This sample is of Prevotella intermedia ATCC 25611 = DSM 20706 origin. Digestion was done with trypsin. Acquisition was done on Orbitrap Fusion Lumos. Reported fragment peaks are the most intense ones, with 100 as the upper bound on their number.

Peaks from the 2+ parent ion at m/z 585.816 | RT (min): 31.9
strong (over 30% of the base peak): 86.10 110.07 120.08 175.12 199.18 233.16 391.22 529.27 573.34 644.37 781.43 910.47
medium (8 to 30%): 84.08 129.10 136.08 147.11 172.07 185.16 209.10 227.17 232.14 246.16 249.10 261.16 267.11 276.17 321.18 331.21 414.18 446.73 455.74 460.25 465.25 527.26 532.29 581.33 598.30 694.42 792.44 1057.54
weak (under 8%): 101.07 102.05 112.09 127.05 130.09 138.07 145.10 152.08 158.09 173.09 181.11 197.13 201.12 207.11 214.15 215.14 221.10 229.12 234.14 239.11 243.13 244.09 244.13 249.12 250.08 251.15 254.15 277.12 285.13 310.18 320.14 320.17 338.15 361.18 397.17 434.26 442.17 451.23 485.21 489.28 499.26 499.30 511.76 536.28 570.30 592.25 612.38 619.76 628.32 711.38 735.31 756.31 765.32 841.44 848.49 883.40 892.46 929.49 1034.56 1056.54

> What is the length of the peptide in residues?
Residues: 10.

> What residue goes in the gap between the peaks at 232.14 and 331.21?
The spacing of 99.07 matches valine (V), whose residue mass is 99.07.

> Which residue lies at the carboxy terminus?
R (arginine).

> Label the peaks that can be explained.
86.10 -> Imm-L/I, 102.05 -> Imm-E, 110.07 -> Imm-H, 112.09 -> Imm-R-NH3, 120.08 -> Imm-F, 158.09 -> y1-NH3, 175.12 -> y1, 181.11 -> int HA-CO, 201.12 -> int EV-CO, 209.10 -> int HA, 215.14 -> int LE-CO, 229.12 -> int EV, 232.14 -> y2, 233.16 -> a2, 239.11 -> int EH-CO, 243.13 -> int LE, 249.10 -> int EH-H2O, 249.12 -> int FE-CO, 261.16 -> b2, 267.11 -> int EH, 277.12 -> int FE, 320.14 -> int EHA-H2O, 331.21 -> y3, 338.15 -> int EHA, 391.22 -> y7++, 414.18 -> int FEH, 446.73 -> y8-H2O++, 451.23 -> int EHAL, 455.74 -> y8++, 460.25 -> y4, 485.21 -> int FEHA, 499.26 -> a4, 527.26 -> b4, 529.27 -> y9++, 570.30 -> a5, 573.34 -> y5, 598.30 -> b5, 644.37 -> y6, 711.38 -> b6, 781.43 -> y7, 892.46 -> y8-H2O, 910.47 -> y8, 1057.54 -> y9

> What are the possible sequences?
1. IFEHALEVGR [99%]
Probably co-isolated: NGSAM[Oxidation]LFLSSK, charge 2, m/z 585.79; its peaks: 147.11 -> y1, 172.07 -> b2, 234.14 -> y2, 321.18 -> y3, 434.26 -> y4, 581.33 -> y5, 694.42 -> y6, 841.44 -> y7, 1056.54 -> y10